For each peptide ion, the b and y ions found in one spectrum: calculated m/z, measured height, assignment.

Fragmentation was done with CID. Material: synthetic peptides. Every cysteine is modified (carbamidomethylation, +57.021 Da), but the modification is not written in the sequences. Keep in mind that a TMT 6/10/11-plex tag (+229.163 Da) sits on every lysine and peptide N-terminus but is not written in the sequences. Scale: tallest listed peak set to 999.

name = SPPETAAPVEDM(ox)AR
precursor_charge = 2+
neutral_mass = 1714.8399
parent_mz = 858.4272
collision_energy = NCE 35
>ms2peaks
[317.202:176] = b1
[393.191:118] = y3
[640.350:118] = b4
[700.330:999] = y13++
[812.435:118] = b6
[833.382:118] = y7
[883.472:176] = b7
[1076.504:118] = y10
[1208.636:118] = b10
[1323.663:176] = b11
[1399.652:353] = y13

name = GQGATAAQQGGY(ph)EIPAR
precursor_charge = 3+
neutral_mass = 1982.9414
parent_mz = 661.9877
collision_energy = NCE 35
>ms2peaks
[246.156:12] = y2
[287.192:12] = b1
[343.209:999] = y3
[414.686:23] = y6++
[415.250:35] = b2
[443.197:35] = y7++
[456.293:93] = y4
[471.708:46] = y8++
[472.272:70] = b3
[535.737:244] = y9++
[543.309:105] = b4
[585.336:105] = y5
[599.766:128] = y10++
[635.285:267] = y11++
[644.357:488] = b5
[670.803:12] = y12++
[715.394:221] = b6
[721.327:12] = y13++
[756.846:70] = y14++
[785.357:46] = y15++
[786.431:244] = b7
[828.365:81] = y6
[849.386:12] = y16++
[885.387:151] = y7
[914.489:221] = b8
[942.408:395] = y8
[1042.548:128] = b9
[1070.467:23] = y9
[1099.569:46] = b10
[1156.591:12] = b11

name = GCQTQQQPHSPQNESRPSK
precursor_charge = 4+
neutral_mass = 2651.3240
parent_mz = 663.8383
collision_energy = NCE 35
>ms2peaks
[239.492:20] = y4+++
[280.684:20] = y3++
[376.276:10] = y1
[402.250:380] = y5++
[447.222:60] = b2
[463.308:10] = y2
[499.265:50] = y11+++
[531.616:280] = y12+++
[560.361:110] = y3
[575.281:110] = b3
[587.823:20] = y8++
[616.989:10] = y14+++
[636.349:430] = y9++
[647.812:90] = b9++
[676.329:80] = b4
[679.865:370] = y10++
[691.328:80] = b10++
[693.357:40] = y16+++
[698.331:60] = b16+++
[739.854:40] = b11++
[748.394:150] = y11++
[759.692:20] = b18+++
[796.921:999] = y12++
[803.494:20] = y5
[804.387:160] = b5
[860.905:40] = b13++
[924.979:100] = y14++
[925.426:90] = b14++
[932.536:100] = y6
[1060.504:160] = b7
[1271.691:10] = y9